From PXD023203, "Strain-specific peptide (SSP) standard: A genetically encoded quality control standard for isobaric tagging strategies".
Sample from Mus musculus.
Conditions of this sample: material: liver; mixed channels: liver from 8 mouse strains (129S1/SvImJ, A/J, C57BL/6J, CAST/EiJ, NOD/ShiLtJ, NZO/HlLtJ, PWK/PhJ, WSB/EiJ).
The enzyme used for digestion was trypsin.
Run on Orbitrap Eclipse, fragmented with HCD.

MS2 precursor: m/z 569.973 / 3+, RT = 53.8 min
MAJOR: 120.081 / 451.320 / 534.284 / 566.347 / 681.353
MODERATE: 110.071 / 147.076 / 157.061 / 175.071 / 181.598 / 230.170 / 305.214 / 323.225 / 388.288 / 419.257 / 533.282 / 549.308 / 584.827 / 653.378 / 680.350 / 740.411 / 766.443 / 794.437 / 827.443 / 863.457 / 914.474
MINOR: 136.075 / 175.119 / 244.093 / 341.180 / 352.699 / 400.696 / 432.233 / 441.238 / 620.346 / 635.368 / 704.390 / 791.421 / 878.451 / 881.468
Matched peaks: 451.320 (y1), 566.347 (y2), 653.378 (y3), 740.411 (y4), 827.443 (y5), 914.474 (y6), 419.257 (b1), 534.284 (b2), 681.353 (b3), 794.437 (b4), 881.468 (b5), 635.368 (y3-18), 863.457 (b5-18), 766.443 (a4), 147.076 (SS-28 internal), 157.061 (SS-18 internal), 175.071 (SS internal), 120.081 (immonium F), 305.214 (whole tag)
Plausible peptides:
1) (tmtpro)-NDFLSSSSDK(tmtpro), probability 99%
Mods: a TMTpro tag on the N-terminus and a TMTpro tag on K10; Formula: C61[13C]14H120N14[15N]4O26; Calculated mass: 1706.8972 Da; Explained intensity: 79%; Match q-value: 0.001; Protein's organism: Mus musculus; Neutral mass: 1706.897 Da